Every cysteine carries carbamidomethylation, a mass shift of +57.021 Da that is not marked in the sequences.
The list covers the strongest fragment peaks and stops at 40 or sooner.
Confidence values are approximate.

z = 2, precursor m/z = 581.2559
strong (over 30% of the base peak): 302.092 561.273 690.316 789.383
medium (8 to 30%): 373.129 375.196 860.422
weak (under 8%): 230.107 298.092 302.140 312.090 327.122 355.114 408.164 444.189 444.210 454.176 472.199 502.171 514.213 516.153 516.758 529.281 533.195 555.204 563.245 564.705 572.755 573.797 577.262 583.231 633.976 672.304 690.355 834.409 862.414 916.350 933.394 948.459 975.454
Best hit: ADDAVEWAER, very high
Chemical formula: C49H72N14O19
Theoretical neutral mass: 1160.5098 Da
Error: -10.8 ppm
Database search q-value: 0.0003
Observed mass: 1160.497 Da
Specificity: one end was not made by the enzyme
Residues the ladder does not order: A1-D2, A8-R10
Peak identities: 375.20 [y3]; 561.27 [y4]; 690.32 [y5]; 789.38 [y6]; 860.42 [y7]; 975.45 [y8]; 302.09 [b3]; 373.13 [b4]; 472.20 [b5]; 672.30 [y5-H2O]; 583.23 [b6-H2O]

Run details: Digestion: trypsin.